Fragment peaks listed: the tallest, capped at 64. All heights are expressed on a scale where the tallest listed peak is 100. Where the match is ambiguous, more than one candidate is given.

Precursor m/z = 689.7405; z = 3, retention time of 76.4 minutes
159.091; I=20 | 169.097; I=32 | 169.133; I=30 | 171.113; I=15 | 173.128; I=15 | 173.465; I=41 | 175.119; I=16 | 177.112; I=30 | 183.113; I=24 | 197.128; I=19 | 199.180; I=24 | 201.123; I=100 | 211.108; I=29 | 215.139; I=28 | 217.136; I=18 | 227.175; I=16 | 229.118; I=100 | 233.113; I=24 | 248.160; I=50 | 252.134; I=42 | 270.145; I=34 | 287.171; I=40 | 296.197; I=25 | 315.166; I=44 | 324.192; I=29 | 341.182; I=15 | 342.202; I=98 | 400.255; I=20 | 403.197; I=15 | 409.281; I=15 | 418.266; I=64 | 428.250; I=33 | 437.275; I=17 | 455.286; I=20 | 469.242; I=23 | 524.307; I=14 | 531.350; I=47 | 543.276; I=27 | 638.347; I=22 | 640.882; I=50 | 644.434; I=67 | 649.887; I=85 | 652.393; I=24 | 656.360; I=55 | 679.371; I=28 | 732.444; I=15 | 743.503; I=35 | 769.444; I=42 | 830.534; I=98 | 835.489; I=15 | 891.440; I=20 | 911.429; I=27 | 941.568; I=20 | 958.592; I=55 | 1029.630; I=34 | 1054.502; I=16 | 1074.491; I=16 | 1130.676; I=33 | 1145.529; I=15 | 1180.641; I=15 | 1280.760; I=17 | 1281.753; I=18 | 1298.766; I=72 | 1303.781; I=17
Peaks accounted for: y2 +TK 248.16 | y4 +GI 418.27 | y5 +L 531.35 | y6 +I 644.43 | y7 +V 743.50 | y8 +S 830.53 | y9 +Q 958.59 | y10 +A 1029.63 | y11 +T 1130.68 | y13 +PA 1298.77 | y13^2 649.89 | b2 +EV 229.12 | b3 +I 342.20 | b4 +I 455.29 | b7 +SGG 656.36 | b8 +I 769.44 | y4-18 400.26 | y9-17 941.57 | y13-18 1280.76 | y13-18^2 640.88 | b2-18 211.11 | b3-18 324.19 | b4-18 437.28 | b5-18 524.31 | b7-18 638.35 | a2 201.12 | int. PA 169.10 | int. GI 171.11 | int. IT-18 197.13 | int. II-28 199.18 | int. IT 215.14 | int. II 227.18 | int. PAT-18 252.13 | int. PAT 270.15 | int. QSV 315.17 | int. PATA 341.18 | int. QSVI 428.25 | int. PATAQ 469.24 | y13-18 isotope 1281.75
Putative peptide: EVIISGGIPATAQSVILGITK
Probability: 0.99
Modifications: none | Elemental formula: C93H163N23O29 | Precursor mass error: +0.5 ppm | Explained intensity: 75% | Backbone bonds with an ion: 14 of 20 | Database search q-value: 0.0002 | Residues the ladder does not order: E1-V2, S5-G7, P9-A10, G18-I19, T20-K21

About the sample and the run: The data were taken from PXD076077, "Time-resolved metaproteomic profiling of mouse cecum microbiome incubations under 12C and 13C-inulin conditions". Proteins were proteolysed with trypsin. Acquired on Orbitrap Fusion with HCD.